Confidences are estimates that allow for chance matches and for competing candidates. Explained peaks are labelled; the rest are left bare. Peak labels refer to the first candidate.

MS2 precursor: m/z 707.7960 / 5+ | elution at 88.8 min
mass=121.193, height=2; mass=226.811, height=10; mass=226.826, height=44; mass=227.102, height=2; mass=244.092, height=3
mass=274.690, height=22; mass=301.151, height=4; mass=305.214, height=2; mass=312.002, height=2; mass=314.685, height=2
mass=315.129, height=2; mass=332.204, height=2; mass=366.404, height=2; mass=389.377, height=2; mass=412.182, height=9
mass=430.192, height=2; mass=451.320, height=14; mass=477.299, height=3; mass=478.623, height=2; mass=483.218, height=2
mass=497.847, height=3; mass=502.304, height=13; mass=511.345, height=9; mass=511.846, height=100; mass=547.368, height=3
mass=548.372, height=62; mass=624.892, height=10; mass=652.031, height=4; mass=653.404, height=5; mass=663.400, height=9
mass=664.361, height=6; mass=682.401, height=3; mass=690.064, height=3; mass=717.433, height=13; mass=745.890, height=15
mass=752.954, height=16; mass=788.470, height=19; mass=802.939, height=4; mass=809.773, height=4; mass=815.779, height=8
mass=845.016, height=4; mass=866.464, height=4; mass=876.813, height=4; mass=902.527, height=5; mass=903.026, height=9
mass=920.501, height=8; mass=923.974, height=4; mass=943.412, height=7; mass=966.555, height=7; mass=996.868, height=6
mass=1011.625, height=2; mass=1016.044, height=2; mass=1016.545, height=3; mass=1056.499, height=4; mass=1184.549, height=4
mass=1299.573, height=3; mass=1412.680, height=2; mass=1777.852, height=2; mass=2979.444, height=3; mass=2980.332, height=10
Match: not identified
Observed mass: 3533.944 Da

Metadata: Proteolysis: trypsin. Instrument of acquisition: Orbitrap Fusion Lumos.